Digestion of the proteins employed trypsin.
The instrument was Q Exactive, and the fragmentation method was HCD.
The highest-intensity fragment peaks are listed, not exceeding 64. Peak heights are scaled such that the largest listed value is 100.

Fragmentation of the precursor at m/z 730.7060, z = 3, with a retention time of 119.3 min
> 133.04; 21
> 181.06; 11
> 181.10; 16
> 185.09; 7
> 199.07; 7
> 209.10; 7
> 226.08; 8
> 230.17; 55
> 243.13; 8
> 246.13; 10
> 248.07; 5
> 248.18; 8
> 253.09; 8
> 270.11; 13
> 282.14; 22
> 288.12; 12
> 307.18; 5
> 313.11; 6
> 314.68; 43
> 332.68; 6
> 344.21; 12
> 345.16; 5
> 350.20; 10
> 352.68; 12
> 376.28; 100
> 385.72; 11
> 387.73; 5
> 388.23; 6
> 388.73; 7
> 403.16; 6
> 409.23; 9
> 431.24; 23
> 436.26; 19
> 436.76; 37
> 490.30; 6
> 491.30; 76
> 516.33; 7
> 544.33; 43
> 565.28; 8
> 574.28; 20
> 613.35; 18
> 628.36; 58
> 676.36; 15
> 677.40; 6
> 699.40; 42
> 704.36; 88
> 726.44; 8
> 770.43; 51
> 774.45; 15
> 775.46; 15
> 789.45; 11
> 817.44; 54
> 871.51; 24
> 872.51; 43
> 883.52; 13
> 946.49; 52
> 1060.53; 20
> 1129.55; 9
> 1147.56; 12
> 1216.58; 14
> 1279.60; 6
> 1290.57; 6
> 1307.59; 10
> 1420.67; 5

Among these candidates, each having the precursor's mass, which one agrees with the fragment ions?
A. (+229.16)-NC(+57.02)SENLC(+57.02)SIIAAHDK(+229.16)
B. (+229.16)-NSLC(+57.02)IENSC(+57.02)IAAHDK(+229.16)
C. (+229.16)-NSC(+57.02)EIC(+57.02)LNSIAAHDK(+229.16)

B

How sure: 99%
Peak labels:
376.28,y1
491.30,y2
628.36,y3
314.68,y3(2+)
699.40,y4
350.20,y4(2+)
770.43,y5
385.72,y5(2+)
883.52,y6
344.21,b1
431.24,b2
544.33,b3
704.36,b4
817.44,b5
946.49,b6
1060.53,b7
1147.56,b8
1307.59,b9
1420.67,b10
1129.55,b8-H2O
1290.57,b9-NH3
516.33,a3
676.36,a4
789.45,a5
1279.60,a9
209.10,internal AH
243.13,internal IE
248.07,internal SC(+57.02)
253.09,internal HD
345.16,internal C(+57.02)IA
403.16,internal C(+57.02)IE
133.04,immonium C(cam)
230.17,whole tag